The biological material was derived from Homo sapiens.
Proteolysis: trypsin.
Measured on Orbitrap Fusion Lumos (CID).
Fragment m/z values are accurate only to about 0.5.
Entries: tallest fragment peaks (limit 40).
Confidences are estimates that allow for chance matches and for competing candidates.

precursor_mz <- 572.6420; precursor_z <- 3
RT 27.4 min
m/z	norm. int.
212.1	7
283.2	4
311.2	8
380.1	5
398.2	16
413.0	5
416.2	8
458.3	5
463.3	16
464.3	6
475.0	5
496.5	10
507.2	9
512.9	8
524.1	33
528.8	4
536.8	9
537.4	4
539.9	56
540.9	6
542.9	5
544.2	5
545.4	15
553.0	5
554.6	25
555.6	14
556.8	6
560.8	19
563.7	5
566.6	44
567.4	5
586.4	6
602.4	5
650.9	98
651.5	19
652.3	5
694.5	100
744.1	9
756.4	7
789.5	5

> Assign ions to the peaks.
545.4 = y5, 789.5 = y7 +ED, 602.4 = y9^2 +GK(tmt), 650.9 = y10^2 +P, 694.5 = y11^2 +S, 463.3 = y11^3, 744.1 = y12^2 +V, 496.5 = y12^3, 416.2 = b5, 528.8 = b9^2, 586.4 = b10^2 +D, 212.1 = b3-H2O, 311.2 = b4-H2O, 398.2 = b5-H2O, 566.6 = p-H2O^3

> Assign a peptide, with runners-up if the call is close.
AGTVSPGK(tmt)EDPVSSR, probability 99%

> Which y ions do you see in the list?
y5, y7, y9, y10, y11 and y12.